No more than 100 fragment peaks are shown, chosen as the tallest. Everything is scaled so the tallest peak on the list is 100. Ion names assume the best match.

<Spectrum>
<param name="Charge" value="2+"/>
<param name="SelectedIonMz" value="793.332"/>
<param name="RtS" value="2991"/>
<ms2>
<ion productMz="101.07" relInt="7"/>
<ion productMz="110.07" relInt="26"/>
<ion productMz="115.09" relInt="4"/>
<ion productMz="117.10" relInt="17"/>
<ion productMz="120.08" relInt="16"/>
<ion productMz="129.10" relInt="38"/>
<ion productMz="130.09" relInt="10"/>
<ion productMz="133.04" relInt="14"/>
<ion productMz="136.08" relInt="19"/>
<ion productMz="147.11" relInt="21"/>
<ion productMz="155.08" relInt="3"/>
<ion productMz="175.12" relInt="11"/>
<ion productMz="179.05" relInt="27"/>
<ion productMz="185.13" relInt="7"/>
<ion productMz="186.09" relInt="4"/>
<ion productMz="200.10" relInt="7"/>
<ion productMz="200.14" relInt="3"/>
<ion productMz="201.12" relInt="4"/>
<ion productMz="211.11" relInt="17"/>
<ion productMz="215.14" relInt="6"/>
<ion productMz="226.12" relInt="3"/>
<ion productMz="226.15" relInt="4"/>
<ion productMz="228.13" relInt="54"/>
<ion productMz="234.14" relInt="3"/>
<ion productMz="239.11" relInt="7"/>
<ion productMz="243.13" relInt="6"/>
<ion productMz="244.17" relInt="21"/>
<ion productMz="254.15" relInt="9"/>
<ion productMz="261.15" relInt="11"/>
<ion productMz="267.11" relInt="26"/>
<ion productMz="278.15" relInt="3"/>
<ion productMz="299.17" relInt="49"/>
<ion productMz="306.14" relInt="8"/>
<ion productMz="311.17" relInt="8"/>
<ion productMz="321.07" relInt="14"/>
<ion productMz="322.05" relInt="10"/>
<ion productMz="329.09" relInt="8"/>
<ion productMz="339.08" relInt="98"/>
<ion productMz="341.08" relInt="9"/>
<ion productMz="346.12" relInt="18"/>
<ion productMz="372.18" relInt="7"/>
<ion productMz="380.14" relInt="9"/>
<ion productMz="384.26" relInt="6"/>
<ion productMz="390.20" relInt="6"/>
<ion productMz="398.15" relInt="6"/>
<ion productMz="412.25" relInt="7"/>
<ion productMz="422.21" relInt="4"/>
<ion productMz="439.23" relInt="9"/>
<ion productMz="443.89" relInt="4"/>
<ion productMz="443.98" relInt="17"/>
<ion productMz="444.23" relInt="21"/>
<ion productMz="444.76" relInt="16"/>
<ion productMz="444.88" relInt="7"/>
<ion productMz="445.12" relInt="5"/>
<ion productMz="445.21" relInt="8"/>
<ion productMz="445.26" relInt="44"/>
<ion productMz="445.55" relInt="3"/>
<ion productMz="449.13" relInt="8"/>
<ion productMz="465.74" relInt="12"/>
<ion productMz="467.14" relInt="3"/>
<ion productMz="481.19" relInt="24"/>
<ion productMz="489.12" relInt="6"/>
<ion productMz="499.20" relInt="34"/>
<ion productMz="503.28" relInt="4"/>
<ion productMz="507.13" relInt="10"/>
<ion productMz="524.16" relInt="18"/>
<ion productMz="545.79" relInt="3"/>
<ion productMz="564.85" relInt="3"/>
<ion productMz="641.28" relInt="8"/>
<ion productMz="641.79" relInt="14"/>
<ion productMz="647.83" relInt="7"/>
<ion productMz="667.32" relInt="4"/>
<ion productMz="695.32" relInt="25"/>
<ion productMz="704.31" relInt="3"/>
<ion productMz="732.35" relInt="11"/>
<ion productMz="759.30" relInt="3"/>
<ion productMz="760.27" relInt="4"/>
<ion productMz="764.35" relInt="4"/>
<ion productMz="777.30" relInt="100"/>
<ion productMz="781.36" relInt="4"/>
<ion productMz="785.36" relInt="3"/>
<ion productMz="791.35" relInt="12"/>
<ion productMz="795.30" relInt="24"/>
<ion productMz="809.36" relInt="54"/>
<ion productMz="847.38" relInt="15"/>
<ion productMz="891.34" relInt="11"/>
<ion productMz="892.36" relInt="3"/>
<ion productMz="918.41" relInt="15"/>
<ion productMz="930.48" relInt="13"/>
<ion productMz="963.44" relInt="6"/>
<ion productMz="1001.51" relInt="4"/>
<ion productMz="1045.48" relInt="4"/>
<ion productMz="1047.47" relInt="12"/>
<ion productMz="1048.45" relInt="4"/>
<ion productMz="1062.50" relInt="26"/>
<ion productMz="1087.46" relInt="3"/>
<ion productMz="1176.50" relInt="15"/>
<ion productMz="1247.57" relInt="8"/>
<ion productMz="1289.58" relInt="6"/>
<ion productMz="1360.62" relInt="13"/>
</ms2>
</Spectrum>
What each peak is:
y1 +C(+57.02)	179.05
y2 +C(+57.02)	339.08
y3 +Q	467.14
y4 +G	524.16
y7 +PGV	777.30
y8 +N	891.34
y10 +PV	1087.46
b2 +HE	267.11
b3 +M	398.15
b4 +T	499.20
b6 +PV	695.32
b7 +N	809.36
b9 +PG	963.44
b10 +V	1062.50
b13++ +GQC(+57.02)	704.31
y2-H2O	321.07
y3-H2O	449.13
y4-NH3	507.13
y7-NH3	760.27
b3-H2O	380.14
b4-H2O	481.19
b7-H2O	791.35
b10-NH3	1045.48
a2	239.11
a6	667.32
a7	781.36
int. PGV	254.15
int. PVN	311.17
int. GQC(+57.02)	346.12
int. PGVGQ	439.23
imm(Q)	101.07
imm(H)	110.07
imm(C(cam))	133.04
Peptide: HEMTPVNPGVGQC(+57.02)C(+57.02)
Confidence in the match: 0.99
Next best: nothing close
Modified residues: carbamidomethylation on C13 and carbamidomethylation on C14; Chemical formula: C63H100N20O22S3; Matched intensity: 46%; Backbone bonds with an ion: 10 of 13; Taxon: Homo sapiens

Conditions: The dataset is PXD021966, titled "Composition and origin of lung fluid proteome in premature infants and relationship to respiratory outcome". Sampled organism(s): Homo sapiens. The sample: material: blood plasma; clinical group: intubated premature infant with lung injury. Digestion enzyme: trypsin. Instrument: Q Exactive (fragmentation by HCD).